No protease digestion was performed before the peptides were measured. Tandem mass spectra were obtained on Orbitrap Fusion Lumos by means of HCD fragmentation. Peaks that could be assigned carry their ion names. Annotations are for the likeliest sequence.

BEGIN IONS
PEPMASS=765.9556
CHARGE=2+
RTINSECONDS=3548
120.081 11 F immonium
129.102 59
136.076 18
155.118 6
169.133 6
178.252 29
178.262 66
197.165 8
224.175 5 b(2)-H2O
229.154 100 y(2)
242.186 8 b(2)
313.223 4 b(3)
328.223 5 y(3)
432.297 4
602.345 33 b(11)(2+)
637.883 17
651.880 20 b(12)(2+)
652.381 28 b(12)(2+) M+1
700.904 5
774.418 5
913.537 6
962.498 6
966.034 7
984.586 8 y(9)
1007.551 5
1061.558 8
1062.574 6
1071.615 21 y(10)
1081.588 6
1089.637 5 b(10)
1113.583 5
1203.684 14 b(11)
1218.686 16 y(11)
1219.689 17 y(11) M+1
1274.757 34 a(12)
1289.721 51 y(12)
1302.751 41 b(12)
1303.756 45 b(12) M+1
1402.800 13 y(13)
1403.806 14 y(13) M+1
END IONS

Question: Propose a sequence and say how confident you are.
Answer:
  KIAFSATRTINVPL, firm

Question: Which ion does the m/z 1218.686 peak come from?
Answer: m/z 1218.686 = y(11); the last 11 residues (FSATRTINVPL), charge 1+.

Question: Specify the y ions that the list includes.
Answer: y2, y3, y9, y10, y11, y12 and y13.

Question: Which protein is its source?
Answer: Complement C1q subcomponent subunit B (C1QB, P02746), residues 121 to 134.